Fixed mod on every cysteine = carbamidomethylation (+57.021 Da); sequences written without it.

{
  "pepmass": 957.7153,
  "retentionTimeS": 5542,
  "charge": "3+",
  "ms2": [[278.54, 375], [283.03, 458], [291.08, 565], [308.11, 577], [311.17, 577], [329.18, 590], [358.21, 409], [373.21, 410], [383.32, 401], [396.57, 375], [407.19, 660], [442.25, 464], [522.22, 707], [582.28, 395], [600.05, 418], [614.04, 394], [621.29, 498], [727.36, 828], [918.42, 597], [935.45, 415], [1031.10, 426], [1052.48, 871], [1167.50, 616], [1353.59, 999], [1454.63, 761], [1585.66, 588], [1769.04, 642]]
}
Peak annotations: {"407.19": "y3 +MEK", "522.22": "y4 +D", "621.29": "y5 +V", "935.45": "y8 +QSV", "308.11": "b2 +FC", "918.42": "y8-NH3", "311.17": "internal IQS-H2O", "329.18": "internal IQS"}
Proposed peptides:
- FCPASHCCMENGPDCIQSVVDMEK (0.60)
Observed mass: 2870.124 Da

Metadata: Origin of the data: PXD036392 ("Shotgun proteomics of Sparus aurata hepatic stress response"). The sample analysed here came from Sparus aurata. The digestion used trypsin. Instrument: Q Exactive.